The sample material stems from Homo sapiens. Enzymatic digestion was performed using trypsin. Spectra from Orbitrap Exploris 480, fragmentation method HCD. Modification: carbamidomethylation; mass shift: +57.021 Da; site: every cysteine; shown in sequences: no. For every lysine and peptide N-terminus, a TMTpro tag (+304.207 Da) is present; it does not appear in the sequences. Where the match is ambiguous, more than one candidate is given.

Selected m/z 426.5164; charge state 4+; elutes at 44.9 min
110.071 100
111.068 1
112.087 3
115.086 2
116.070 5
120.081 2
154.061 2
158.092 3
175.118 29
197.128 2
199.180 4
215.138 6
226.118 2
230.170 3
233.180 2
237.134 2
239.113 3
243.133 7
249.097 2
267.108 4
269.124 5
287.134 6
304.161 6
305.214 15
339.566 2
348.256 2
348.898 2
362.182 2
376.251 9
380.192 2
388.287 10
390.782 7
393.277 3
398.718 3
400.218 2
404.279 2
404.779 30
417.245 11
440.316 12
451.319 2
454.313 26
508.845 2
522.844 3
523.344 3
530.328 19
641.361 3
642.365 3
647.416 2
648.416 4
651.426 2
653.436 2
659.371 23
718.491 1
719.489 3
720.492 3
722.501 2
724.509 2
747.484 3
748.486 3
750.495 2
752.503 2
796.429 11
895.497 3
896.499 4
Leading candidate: AKVHELIER
Confidence: 99%
Competing matches: -
Formula: C64[13C]14H133N17[15N]4O20; Calculated mass: 1702.0387 Da; Error: -1.3 ppm; Observed mass: 1702.036 Da
Peak annotations: 175.118 -> y1 | 304.161 -> y2 | 417.245 -> y3 | 530.328 -> y4 | 659.371 -> y5 | 796.429 -> y6 | 398.718 -> y6^2 | 895.497 -> y7 | 376.251 -> b1 | 404.779 -> b2^2 | 454.313 -> b3^2 | 522.844 -> b4^2 | 348.898 -> b4^3 | 158.092 -> y1-17 | 287.134 -> y2-17 | 400.218 -> y3-17 | 641.361 -> y5-18 | 348.256 -> a1 | 215.138 -> internal EL-28 | 237.134 -> internal VH | 239.113 -> internal HE-28 | 243.133 -> internal EL | 249.097 -> internal HE-18 | 267.108 -> internal HE | 362.182 -> internal HEL-18 | 380.192 -> internal HEL | 110.071 -> immonium H | 112.087 -> immonium R-17 | 305.214 -> tag ion | 523.344 -> b4^2 M+1